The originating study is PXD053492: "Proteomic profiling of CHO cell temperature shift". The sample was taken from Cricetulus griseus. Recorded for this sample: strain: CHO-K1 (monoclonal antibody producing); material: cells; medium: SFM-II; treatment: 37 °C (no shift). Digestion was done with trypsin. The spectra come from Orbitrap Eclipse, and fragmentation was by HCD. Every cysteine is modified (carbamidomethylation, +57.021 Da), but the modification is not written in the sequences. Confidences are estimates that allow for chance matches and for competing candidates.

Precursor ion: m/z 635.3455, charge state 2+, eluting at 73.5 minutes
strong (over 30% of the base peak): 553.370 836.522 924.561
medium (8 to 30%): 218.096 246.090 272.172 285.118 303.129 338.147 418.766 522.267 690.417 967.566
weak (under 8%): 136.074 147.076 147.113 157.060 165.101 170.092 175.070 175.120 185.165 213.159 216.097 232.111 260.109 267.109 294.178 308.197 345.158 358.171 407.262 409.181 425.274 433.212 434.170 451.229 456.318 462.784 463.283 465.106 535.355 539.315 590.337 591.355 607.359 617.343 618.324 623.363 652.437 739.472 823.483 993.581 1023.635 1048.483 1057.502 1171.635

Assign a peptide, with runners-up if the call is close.
SSQMPSVPPLVK [0.99]

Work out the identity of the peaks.
147.113 y1
456.318 y4
553.370 y5
652.437 y6
739.472 y7
836.522 y8
418.766 y8(2+)
967.566 y9
175.070 b2
303.129 b3
434.170 b4
539.315 y10-H2O(2+)
157.060 b2-H2O
285.118 b3-H2O
147.076 a2
185.165 int. LV-CO
213.159 int. LV
216.097 int. SQ
232.111 int. QM-CO
260.109 int. QM
294.178 int. VPP
308.197 int. PPL
407.262 int. VPPL

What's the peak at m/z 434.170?
The ion observed at m/z 434.170 is b4. It represents the first 4 residues (SSQM), charge 1+.

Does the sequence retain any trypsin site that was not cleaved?
No missed cleavages.

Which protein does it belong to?
Nucleoporin NDC1 (Ndc1, A0A8C2N207), residues 520 to 531.

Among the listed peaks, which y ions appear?
y1, y4, y5, y6, y7, y8 and y9.